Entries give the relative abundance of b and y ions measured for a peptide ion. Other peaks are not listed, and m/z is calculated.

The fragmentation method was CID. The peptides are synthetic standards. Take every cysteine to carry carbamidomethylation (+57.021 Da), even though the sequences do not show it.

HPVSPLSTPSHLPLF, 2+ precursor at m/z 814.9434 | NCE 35
{1253.664, 100} (b12)
{376.223, 45} (y3)
{746.414, 45} (y14^2)
{732.404, 42} (b14^2)
{627.336, 41} (b12^2)
{1394.768, 36} (y13)
{570.793, 18} (b11^2)
{1295.699, 12} (y12)
{1208.667, 11} (y11)
{1140.580, 9} (b11)
{489.307, 9} (y4)
{235.119, 7} (b2)
{718.388, 6} (b7)
{675.862, 5} (b13^2)
{604.837, 5} (y11^2)
{998.531, 4} (y9)
{911.499, 4} (y8)
{1491.821, 3} (y14)
{1003.521, 3} (b10)
{626.366, 2} (y5)
{279.170, 2} (y2)
{421.219, 2} (b4)
{334.187, 1} (b3)
{648.353, 1} (y12^2)
{502.264, 1} (b10^2)
{819.436, 1} (b8)
{631.356, 1} (b6)
{1111.615, 1} (y10)
{456.253, 1} (y8^2)
{713.398, 1} (y6)
{556.311, 1} (y10^2)
{518.272, 1} (b5)
{697.888, 1} (y13^2)
{410.222, 1} (b8^2)

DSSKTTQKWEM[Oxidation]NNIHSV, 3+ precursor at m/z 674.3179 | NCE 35
{840.388, 100} (b14^2)
{802.380, 80} (y13^2)
{908.918, 77} (b15^2)
{620.289, 37} (b6)
{783.846, 30} (b13^2)
{876.442, 29} (b8)
{909.944, 29} (y15^2)
{748.347, 20} (b7)
{342.177, 18} (y3)
{830.383, 18} (y7)
{751.856, 16} (y12^2)
{959.425, 16} (y8)
{573.256, 14} (y9^2)
{866.428, 14} (y14^2)
{596.286, 10} (b10^2)
{519.241, 9} (b5)
{1145.504, 9} (y9)
{683.347, 8} (y6)
{531.764, 7} (b9^2)
{726.825, 6} (b12^2)
{701.333, 6} (y11^2)
{569.304, 6} (y5)
{205.118, 6} (y2)
{418.193, 5} (b4)
{1062.521, 4} (b9)
{455.261, 3} (y4)
{952.434, 2} (b16^2)
{1191.564, 2} (b10)
{480.216, 2} (y8^2)
{415.695, 2} (y7^2)
{953.460, 1} (y16^2)
{1273.599, 1} (y10)
{290.098, 1} (b3)
{285.156, 1} (y5^2)
{203.066, 1} (b2)
{1338.599, 1} (b11)
{228.134, 1} (y4^2)
{260.124, 1} (b5^2)
{1401.658, 1} (y11)
{1452.642, 1} (b12)
{1679.769, 1} (b14)
{1603.753, 1} (y13)
{1566.685, 1} (b13)
{1502.706, 1} (y12)

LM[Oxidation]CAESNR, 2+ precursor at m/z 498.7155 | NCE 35
{736.304, 100} (y6)
{442.173, 21} (y7^2)
{261.127, 19} (b2)
{576.274, 18} (y5)
{421.157, 17} (b3)
{376.194, 17} (y3)
{492.194, 13} (b4)
{621.237, 7} (b5)
{505.237, 5} (y4)
{289.162, 3} (y2)
{175.119, 3} (y1)
{822.312, 3} (b7)
{368.656, 2} (y6^2)
{708.269, 1} (b6)
{253.122, 1} (y4^2)
{883.340, 1} (y7)

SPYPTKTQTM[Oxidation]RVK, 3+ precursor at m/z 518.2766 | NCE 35
{603.337, 100} (y10^2)
{684.869, 43} (y11^2)
{348.155, 12} (b3)
{554.811, 10} (y9^2)
{502.756, 7} (b9^2)
{504.287, 7} (y8^2)
{185.092, 5} (b2)
{703.858, 5} (b12^2)
{654.324, 5} (b11^2)
{440.239, 3} (y7^2)
{445.208, 3} (b4)
{650.365, 3} (y5)
{546.256, 2} (b5)
{733.395, 2} (y12^2)
{549.318, 1} (y4)
{576.274, 1} (b10^2)
{674.351, 1} (b6)
{879.472, 1} (y7)
{388.203, 1} (b7^2)
{778.424, 1} (y6)
{325.686, 1} (y5^2)
{903.457, 1} (b8)
{775.398, 1} (b7)
{246.181, 1} (y2)
{337.679, 1} (b6^2)
{275.163, 1} (y4^2)
{147.113, 1} (y1)
{1007.567, 1} (y8)
{1108.614, 1} (y9)
{1205.667, 1} (y10)

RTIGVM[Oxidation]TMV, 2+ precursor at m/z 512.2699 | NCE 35
{453.730, 100} (b8^2)
{775.413, 41} (b7)
{527.330, 37} (b5)
{388.210, 35} (b7^2)
{497.210, 32} (y4)
{674.365, 27} (b6)
{906.454, 24} (b8)
{350.174, 12} (y3)
{249.127, 10} (y2)
{371.240, 8} (b3)
{766.384, 4} (y7)
{258.156, 4} (b2)
{337.686, 3} (b6^2)
{653.300, 3} (y6)
{428.262, 2} (b4)
{596.278, 1} (y5)
{867.431, 1} (y8)
{264.169, 1} (b5^2)

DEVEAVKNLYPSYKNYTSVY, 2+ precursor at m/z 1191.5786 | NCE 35
{1221.579, 100} (y10)
{1161.579, 54} (b10)
{1384.642, 35} (y11)
{1134.065, 26} (y19^2)
{998.515, 24} (b9)
{643.293, 22} (b6)
{1101.042, 19} (b19^2)
{1611.769, 19} (y13)
{544.225, 15} (b5)
{874.430, 15} (y7)
{1069.544, 14} (y18^2)
{1739.864, 13} (y14)
{1636.822, 12} (b14)
{957.468, 12} (b16^2)
{1124.526, 11} (y9)
{955.488, 11} (y16^2)
{885.431, 9} (b8)
{1497.726, 8} (y12)
{1037.494, 8} (y8)
{1007.991, 8} (b17^2)
{1020.010, 7} (y17^2)
{870.436, 6} (y14^2)
{1508.727, 6} (b13)
{1051.507, 6} (b18^2)
{771.388, 5} (b7)
{875.936, 5} (b15^2)
{1345.663, 4} (b12)
{919.970, 3} (y15^2)
{749.367, 3} (y12^2)
{746.336, 3} (y6)
{1838.932, 3} (y15)
{1258.631, 3} (b11)
{1913.928, 2} (b16)
{473.188, 2} (b4)
{1750.865, 2} (b15)
{344.145, 2} (b3)
{806.388, 2} (y13^2)
{1909.969, 2} (y16)
{632.293, 2} (y5)
{673.335, 1} (b12^2)
{469.229, 1} (y4)
{368.182, 1} (y3)
{581.293, 1} (b10^2)
{611.293, 1} (y10^2)

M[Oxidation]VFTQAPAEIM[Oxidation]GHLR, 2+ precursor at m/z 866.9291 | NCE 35
{1039.535, 100} (y9)
{1110.572, 36} (y10)
{694.323, 20} (b6)
{1238.631, 15} (y11)
{743.877, 12} (y13^2)
{1339.679, 10} (y12)
{742.403, 9} (y6)
{394.180, 7} (b3)
{495.227, 6} (b4)
{482.283, 5} (y4)
{629.319, 5} (y5)
{623.286, 5} (b5)
{991.455, 4} (b9)
{793.411, 4} (y14^2)
{1104.539, 4} (b10)
{1486.747, 4} (y13)
{670.343, 3} (y12^2)
{1558.739, 3} (b14)
{942.483, 3} (y8)
{791.376, 3} (b7)
{1251.575, 3} (b11)
{555.790, 2} (y10^2)
{1445.655, 2} (b13)
{288.203, 1} (y2)
{619.819, 1} (y11^2)
{425.262, 1} (y3)
{520.271, 1} (y9^2)
{1585.816, 1} (y14)
{1308.596, 1} (b12)
{723.331, 1} (b13^2)
{247.111, 1} (b2)
{471.745, 1} (y8^2)
{871.445, 1} (y7)
{436.226, 1} (y7^2)

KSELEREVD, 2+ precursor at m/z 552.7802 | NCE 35
{976.458, 100} (y8)
{486.261, 80} (b8^2)
{889.426, 28} (y7)
{760.384, 26} (y6)
{436.727, 16} (b7^2)
{647.299, 15} (y5)
{518.257, 14} (y4)
{872.447, 6} (b7)
{587.304, 4} (b5)
{743.405, 4} (b6)
{345.177, 3} (b3)
{216.134, 3} (b2)
{458.261, 2} (b4)
{233.113, 2} (y2)
{372.206, 2} (b6^2)
{971.516, 1} (b8)
{445.217, 1} (y7^2)
{362.156, 1} (y3)
{380.695, 1} (y6^2)
{294.155, 1} (b5^2)

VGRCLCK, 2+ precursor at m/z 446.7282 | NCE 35
{746.344, 100} (b6)
{586.313, 68} (b5)
{307.143, 40} (y2)
{147.113, 20} (y1)
{313.198, 16} (b3)
{580.258, 15} (y4)
{473.229, 13} (b4)
{793.381, 12} (y6)
{373.675, 11} (b6^2)
{420.228, 11} (y3)
{293.660, 9} (b5^2)
{736.359, 4} (y5)
{157.097, 3} (b2)
{237.118, 1} (b4^2)